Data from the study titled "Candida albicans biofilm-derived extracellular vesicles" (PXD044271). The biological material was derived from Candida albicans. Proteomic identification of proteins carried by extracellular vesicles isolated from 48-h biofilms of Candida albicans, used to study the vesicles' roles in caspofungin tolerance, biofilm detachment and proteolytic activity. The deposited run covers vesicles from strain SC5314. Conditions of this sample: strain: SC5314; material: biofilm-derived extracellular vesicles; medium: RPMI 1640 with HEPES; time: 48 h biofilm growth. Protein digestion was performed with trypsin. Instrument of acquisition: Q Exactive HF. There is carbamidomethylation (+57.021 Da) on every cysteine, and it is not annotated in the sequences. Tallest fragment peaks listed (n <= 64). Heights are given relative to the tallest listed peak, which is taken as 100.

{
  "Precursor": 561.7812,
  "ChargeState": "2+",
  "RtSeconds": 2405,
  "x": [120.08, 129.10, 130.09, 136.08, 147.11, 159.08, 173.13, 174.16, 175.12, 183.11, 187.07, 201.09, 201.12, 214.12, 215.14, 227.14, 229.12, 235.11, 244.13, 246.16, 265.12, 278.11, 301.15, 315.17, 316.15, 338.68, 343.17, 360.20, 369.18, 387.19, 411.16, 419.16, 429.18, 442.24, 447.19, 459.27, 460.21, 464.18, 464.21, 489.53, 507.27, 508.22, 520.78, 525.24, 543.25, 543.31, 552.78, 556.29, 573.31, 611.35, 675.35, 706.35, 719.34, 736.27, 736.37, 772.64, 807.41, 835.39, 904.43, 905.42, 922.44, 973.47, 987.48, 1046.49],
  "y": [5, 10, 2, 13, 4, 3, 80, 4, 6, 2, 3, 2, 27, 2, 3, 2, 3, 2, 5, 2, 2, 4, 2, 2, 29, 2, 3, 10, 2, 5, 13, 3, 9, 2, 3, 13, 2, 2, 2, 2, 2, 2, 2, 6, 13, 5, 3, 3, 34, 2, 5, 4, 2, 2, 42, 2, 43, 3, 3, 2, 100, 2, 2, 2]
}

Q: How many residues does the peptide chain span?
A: Peptide length = 10 residues.

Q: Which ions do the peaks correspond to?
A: immonium Y at 136.08 | DA-CO internal at 159.08 | a2 at 173.13 | y1 at 175.12 | b2-H2O at 183.11 | DA internal at 187.07 | b2 at 201.12 | NV internal at 214.12 | LD internal at 229.12 | AY internal at 235.11 | y2 at 246.16 | YN internal at 278.11 | b3 at 316.15 | y3-NH3 at 343.17 | y3 at 360.20 | b4-H2O at 369.18 | b4 at 387.19 | y4-NH3 at 442.24 | y4 at 459.27 | DAYN internal at 464.18 | precursor-H2O²⁺ at 552.78 | y5-NH3 at 556.29 | y5 at 573.31 | y6-NH3 at 719.34 | y6 at 736.37 | y7 at 807.41 | y8-H2O at 904.43 | y8-NH3 at 905.42 | y8 at 922.44

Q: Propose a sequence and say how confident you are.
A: SLDAYNVNAR (confidence 99%)

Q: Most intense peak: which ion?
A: mz=922.44; ion=y8; description=the last 8 residues (DAYNVNAR), charge 1+

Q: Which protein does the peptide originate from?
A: NAD-specific glutamate dehydrogenase (GDH2, A0A1D8PI00), residues 548 to 557.

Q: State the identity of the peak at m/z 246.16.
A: The peak at m/z 246.16 is the ion y2, which here means the last 2 residues (AR), charge 1+.

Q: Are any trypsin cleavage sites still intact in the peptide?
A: There are none.